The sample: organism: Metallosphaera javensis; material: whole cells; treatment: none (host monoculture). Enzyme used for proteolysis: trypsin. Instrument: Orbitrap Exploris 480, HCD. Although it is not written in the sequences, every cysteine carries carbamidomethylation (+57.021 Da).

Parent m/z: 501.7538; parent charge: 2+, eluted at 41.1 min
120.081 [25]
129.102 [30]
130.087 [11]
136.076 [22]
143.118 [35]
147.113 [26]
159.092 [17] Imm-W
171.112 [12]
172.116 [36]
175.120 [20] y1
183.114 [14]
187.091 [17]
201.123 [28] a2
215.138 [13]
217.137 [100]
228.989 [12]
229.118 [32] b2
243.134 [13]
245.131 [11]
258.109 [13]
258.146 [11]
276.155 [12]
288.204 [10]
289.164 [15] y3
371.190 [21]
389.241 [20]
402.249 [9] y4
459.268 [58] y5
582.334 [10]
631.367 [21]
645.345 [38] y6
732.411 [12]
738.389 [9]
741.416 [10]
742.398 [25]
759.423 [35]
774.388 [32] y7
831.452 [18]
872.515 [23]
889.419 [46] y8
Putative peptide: IDEWGLGGR
Match probability: 99%
Modifications: none | Formula: C44H67N13O14 | Theoretical neutral mass: 1001.4930 Da | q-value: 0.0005 | Measured neutral mass: 1001.493 Da